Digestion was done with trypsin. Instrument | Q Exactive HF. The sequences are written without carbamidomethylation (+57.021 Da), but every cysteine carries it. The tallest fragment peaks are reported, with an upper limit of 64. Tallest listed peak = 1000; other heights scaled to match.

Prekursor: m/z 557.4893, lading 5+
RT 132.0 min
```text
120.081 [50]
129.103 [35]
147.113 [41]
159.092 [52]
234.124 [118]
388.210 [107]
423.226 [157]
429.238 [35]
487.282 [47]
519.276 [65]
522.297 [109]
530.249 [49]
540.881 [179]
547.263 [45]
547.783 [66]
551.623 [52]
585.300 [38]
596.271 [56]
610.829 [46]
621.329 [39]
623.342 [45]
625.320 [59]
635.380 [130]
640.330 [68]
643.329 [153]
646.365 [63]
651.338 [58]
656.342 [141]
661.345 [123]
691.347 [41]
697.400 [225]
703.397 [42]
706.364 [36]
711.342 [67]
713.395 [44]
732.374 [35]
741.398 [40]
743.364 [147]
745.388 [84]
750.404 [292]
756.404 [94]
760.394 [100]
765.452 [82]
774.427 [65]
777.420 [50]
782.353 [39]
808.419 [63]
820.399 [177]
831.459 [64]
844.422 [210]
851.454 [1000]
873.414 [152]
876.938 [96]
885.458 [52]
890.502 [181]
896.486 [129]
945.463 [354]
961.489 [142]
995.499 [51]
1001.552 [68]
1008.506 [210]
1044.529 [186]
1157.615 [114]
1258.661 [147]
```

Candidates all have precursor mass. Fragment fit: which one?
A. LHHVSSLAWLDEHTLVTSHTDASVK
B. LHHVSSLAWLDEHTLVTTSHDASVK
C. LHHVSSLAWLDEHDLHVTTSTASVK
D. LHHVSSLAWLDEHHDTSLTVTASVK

Answer: B
Matches (b and y ions) = 14 for A, 16 for B, 11 for C and 9 for D.

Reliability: 0.99
Assigned peaks: y1-H2O = 129.103; y1 = 147.113; imm. W = 159.092; b3 = 388.210; b4 = 487.282; y5 = 519.276; y15+++ = 547.263; b11-H2O++ = 621.329; b6-H2O = 643.329; y6 = 656.342; b6 = 661.345; y7 = 743.364; b7-H2O = 756.404; b7 = 774.427; y15++ = 820.399; y8 = 844.422; y16++ = 876.938; y9 = 945.463; b17-H2O++ = 961.489; y10 = 1044.529; y11 = 1157.615; y12 = 1258.661
Probably mixed in: NFTDIVFEK/2 at m/z 556.79, with y3 = 423.226; y5 = 635.380; y6 = 750.404; y7 = 851.454